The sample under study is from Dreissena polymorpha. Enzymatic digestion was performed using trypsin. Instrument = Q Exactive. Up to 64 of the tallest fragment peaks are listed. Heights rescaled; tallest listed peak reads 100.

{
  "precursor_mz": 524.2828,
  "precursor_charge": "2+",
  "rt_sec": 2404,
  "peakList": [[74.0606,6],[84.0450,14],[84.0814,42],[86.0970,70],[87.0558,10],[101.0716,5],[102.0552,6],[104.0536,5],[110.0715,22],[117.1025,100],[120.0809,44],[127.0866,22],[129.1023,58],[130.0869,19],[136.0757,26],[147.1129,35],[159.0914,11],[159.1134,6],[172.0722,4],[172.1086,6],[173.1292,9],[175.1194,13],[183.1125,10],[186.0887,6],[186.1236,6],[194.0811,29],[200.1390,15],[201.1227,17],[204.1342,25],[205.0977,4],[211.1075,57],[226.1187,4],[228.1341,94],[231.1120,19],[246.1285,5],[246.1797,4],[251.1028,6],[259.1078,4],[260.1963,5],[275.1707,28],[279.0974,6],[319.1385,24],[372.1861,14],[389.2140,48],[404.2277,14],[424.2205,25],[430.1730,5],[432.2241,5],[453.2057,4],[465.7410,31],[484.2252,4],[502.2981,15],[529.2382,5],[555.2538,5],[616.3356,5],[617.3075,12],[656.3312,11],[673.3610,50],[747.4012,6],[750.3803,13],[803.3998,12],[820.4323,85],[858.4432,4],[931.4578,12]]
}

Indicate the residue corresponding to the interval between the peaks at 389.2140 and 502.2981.
Spacing 113.0841 -> leucine or isoleucine (L/I), residue mass 113.0841.

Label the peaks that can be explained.
147.1129 [y1] | 204.1342 [y2] | 275.1707 [y3] | 389.2140 [y4] | 502.2981 [y5] | 616.3356 [y6] | 673.3610 [y7] | 820.4323 [y8] | 228.1341 [b2] | 432.2241 [b4] | 129.1023 [y1-H2O] | 130.0869 [y1-NH3] | 186.1236 [y2-H2O] | 372.1861 [y4-NH3] | 656.3312 [y7-NH3] | 803.3998 [y8-NH3] | 931.4578 [y9-NH3] | 211.1075 [b2-NH3] | 529.2382 [b5-NH3] | 200.1390 [a2] | 404.2277 [a4] | 172.0722 [GN internal] | 186.0887 [NA internal] | 205.0977 [FG internal] | 319.1385 [FGN internal] | 84.0450 [immonium Q-NH3] | 84.0814 [immonium K-NH3] | 86.0970 [immonium L/I] | 87.0558 [immonium N] | 101.0716 [immonium Q] | 120.0809 [immonium F]

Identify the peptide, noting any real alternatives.
VQFGNINAGK
Est. probability: 99%

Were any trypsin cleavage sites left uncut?
Missed cleavages: none.